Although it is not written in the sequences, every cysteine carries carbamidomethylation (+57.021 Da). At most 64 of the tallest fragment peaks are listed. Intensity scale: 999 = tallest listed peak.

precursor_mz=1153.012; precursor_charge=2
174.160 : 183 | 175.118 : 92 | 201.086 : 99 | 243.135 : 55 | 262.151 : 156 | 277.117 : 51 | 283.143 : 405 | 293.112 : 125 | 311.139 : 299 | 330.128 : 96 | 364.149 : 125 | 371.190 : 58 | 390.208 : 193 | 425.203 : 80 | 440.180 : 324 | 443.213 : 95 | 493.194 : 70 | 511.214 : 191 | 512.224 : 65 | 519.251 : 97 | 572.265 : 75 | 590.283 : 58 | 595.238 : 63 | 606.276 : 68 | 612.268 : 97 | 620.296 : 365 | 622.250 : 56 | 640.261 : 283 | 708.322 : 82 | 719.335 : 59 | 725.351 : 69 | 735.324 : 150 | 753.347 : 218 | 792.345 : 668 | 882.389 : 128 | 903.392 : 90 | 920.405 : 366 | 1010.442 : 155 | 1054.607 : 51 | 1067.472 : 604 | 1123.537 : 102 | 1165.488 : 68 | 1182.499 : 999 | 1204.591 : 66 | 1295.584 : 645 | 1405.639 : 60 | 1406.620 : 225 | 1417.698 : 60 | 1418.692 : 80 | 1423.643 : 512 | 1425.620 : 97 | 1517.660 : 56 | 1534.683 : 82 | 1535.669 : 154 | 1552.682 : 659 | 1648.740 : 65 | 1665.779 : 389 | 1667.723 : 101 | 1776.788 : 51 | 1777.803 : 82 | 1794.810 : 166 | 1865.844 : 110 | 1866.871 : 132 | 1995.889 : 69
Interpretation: FYEAELEQLDFQGDTEQSR
Estimated probability: 99%
Alternative assignments: none in contention
Mods: none
Formula: C100H145N25O38
Calculated monoisotopic mass: 2304.0182 Da
Share of listed intensity explained: 87%
Precursor neutral mass: 2304.009 Da
Explained peaks:
* 175.118 = y1
* 201.086 = internal-EA
* 243.135 = internal-EL
* 262.151 = y2
* 283.143 = a2
* 293.112 = internal-YE
* 311.139 = b2
* 330.128 = internal-EAE
* 364.149 = internal-YEA
* 371.190 = internal-LEQ
* 390.208 = y3
* 440.180 = b3
* 443.213 = internal-EAEL
* 493.194 = internal-YEAE
* 511.214 = b4
* 519.251 = y4
* 612.268 = a5
* 620.296 = y5
* 622.250 = b5-18
* 640.261 = b5
* 725.351 = a6
* 735.324 = y6
* 753.347 = b6
* 792.345 = y7
* 882.389 = b7
* 920.405 = y8
* 1010.442 = b8
* 1067.472 = y9
* 1123.537 = b9
* 1182.499 = y10
* 1295.584 = y11
* 1405.639 = y12-18
* 1406.620 = y12-17
* 1423.643 = y12
* 1534.683 = y13-18
* 1535.669 = y13-17
* 1552.682 = y13
* 1648.740 = y14-17
* 1665.779 = y14
* 1667.723 = b14-18
* 1776.788 = y15-18
* 1777.803 = y15-18 iso1
* 1794.810 = y15
* 1865.844 = y16

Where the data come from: In terms of species, the sample is from Cricetulus griseus. Recorded for this sample: strain: CHO-K1 (monoclonal antibody producing); material: cells; medium: SFM-II; treatment: temperature shift to 31 °C. The proteins underwent trypsin digestion. The mass spectrometer used was Orbitrap Eclipse, with HCD as the fragmentation method.